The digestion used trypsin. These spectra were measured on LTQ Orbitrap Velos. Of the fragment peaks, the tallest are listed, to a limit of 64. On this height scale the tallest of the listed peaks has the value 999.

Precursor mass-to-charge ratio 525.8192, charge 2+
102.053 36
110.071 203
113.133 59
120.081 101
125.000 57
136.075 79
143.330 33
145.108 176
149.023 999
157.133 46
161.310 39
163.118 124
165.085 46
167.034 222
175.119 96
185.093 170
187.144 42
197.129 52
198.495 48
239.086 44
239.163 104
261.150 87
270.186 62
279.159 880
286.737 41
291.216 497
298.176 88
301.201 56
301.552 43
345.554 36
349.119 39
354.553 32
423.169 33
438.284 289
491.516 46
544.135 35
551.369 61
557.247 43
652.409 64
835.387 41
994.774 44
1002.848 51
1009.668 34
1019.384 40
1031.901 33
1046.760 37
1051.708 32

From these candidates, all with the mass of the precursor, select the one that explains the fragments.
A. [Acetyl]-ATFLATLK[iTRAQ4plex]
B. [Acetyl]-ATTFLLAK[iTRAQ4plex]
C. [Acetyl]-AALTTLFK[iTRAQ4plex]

Best fit: C
Counting the matched b and y ions gives 1 for A, 1 for B and 5 for C.

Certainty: 99%
Peak identities: 291.216 (y1), 438.284 (y2), 551.369 (y3), 185.093 (b2), 298.176 (b3), 120.081 (F immonium), 145.108 (whole tag)